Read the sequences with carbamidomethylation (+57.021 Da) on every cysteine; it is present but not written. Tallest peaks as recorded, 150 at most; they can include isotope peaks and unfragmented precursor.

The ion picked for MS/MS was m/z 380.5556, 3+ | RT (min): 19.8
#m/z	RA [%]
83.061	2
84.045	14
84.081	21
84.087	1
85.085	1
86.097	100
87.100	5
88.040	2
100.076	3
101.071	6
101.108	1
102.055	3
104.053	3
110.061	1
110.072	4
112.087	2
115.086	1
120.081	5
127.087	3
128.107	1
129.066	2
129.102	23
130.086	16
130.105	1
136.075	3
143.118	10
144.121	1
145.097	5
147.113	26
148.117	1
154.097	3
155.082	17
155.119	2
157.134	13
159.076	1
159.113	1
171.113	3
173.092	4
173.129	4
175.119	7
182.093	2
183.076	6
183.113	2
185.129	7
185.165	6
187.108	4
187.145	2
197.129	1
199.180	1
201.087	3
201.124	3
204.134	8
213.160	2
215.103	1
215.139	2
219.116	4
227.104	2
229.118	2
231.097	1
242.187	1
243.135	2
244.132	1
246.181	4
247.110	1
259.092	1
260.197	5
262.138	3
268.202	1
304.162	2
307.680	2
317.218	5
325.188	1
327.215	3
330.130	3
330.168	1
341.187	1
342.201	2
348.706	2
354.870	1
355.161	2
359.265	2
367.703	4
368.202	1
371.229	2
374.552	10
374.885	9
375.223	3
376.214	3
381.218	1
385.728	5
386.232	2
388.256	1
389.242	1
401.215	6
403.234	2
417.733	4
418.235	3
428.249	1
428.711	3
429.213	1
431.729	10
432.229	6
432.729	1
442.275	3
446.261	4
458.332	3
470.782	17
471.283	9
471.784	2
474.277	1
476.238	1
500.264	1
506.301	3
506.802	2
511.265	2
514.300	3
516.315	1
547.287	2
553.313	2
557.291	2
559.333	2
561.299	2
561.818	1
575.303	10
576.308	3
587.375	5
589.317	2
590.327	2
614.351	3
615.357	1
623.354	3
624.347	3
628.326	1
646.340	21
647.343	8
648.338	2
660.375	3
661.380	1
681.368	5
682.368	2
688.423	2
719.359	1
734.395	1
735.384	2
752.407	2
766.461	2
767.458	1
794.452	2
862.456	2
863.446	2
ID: QAGIRPEQIK
Certainty: secure
Modifications: none; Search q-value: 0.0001; Measured neutral mass: 1138.645 Da; Order not fixed by the main ion series: none
Labelled peaks:
- L/I immonium, 86.097
- y1, 147.113
- y1-H2O, 129.102
- K-NH3 immonium, 84.081
- y8(2+), 470.782
- y1-NH3, 130.086
- E-H2O immonium, 84.045
- int GI-CO, 143.118
- precursor-H2O(3+), 374.552
- b8-H2O(2+), 431.729
- y8(2+) M+1, 471.283
- precursor-H2O(3+) M+1, 374.885
- a1, 101.071
- b2-NH3, 183.076
- b8-H2O(2+) M+1, 432.229
- y6(2+), 385.728
- L/I immonium M+1, 87.100
- y2, 260.197
- b7-H2O(2+), 367.703
- precursor-H2O(3+) M+2, 375.223
- E immonium, 102.055
- int GI, 171.113
- y7(2+), 442.275
- y9(2+), 506.301
- b6, 623.354
- int GIR, 327.215
- y5, 614.351
- b2-H2O, 182.093
- int PEQ, 355.161
- y3-NH3, 371.229
- y6(2+) M+1, 386.232
- b8-H2O, 862.456
- b8-NH3, 863.446
- b7, 752.407
- int AG, 129.066
- int PE, 227.104
- y8(2+) M+2, 471.784
- int RPEQ, 511.265
- b7-NH3, 735.384
- y9(2+) M+1, 506.802
- y5(2+), 307.680
- R-NH3 immonium, 112.087
- b7-H2O(2+) M+1, 368.202
- y2-H2O, 242.187
- K immonium, 101.108
- b7-H2O, 734.395
- y1 M+1, 148.117
- y3, 388.256
- int GI-CO M+1, 144.121
- K-NH3 immonium M+1, 85.085
- y1-H2O M+1, 130.105
- b8-H2O(2+) M+2, 432.729
- y5 M+1, 615.357

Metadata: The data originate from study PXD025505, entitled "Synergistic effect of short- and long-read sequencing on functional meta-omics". Recorded for this sample: organism: human gut metagenome; material: feces; clinical group: healthy; extract: protein fraction from sequential DNA/RNA/protein extraction, in-gel tryptic digest. Cleaved with trypsin. Mass spectrometer used: Q Exactive HF.